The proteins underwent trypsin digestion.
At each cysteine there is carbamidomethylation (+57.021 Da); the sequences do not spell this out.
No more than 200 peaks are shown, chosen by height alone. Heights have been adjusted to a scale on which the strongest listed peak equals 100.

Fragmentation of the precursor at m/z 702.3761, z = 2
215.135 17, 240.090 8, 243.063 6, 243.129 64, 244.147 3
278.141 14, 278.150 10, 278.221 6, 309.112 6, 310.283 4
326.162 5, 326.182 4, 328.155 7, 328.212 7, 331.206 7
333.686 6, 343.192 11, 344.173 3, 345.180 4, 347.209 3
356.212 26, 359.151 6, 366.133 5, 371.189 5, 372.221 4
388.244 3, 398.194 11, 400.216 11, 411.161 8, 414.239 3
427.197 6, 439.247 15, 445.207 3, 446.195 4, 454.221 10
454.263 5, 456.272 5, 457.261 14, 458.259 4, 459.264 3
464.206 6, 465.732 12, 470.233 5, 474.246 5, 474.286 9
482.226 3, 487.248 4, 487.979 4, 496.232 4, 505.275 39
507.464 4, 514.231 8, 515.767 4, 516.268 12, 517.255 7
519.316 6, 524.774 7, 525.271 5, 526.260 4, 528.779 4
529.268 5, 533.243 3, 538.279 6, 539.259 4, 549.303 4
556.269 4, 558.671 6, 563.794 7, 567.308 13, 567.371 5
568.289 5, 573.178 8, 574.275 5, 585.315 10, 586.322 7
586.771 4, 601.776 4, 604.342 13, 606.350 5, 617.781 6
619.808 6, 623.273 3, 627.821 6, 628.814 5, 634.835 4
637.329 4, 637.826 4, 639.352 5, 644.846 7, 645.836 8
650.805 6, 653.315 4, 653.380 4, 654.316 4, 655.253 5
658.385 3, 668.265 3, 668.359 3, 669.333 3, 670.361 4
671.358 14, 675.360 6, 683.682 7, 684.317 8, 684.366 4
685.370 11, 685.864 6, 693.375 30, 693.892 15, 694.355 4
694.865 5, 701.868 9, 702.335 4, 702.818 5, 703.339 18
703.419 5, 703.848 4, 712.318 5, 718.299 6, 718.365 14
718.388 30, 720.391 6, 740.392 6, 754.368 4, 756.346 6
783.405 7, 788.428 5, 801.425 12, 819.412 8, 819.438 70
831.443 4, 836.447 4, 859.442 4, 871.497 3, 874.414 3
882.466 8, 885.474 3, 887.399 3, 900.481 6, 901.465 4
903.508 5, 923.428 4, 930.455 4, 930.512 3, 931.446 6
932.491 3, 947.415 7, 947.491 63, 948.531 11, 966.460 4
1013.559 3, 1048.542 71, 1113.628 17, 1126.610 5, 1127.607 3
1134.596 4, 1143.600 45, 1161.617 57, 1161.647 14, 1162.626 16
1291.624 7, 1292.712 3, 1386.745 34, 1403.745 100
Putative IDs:
- IELTQTNVNIMK	0.99
Explained intensity: 52%
Cleavages seen: 9 of 11
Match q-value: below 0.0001
Precursor neutral mass: 1402.738 Da
Peaks accounted for: y2 (278.150), y4 (505.275), y5 (604.342), y6 (718.388), y7 (819.438), y8 (947.491), y8^2 (474.246), y9 (1048.542), y9^2 (524.774), y10 (1161.617), y11^2 (645.836), b2 (243.129), b3 (356.212), b4 (457.261), b5 (585.315), b10 (1126.610), y7-H2O (801.425), y8-NH3 (930.455), y8-NH3^2 (465.732), y9-H2O^2 (515.767), y9-NH3^2 (516.268), y10-H2O (1143.600), y11-NH3^2 (637.329), b4-H2O (439.247), b5-H2O (567.308), b5-NH3 (568.289), b6-H2O (668.359), b6-NH3 (669.333), b8-NH3 (882.466), a2 (215.135), precursor-H2O^2 (693.375), precursor (1403.745), internal LTQ (343.192), y9^2 M+1 (525.271), b5 M+1 (586.322), y11-NH3^2 M+1 (637.826), b10 M+1 (1127.607), y10 M+1 (1162.626)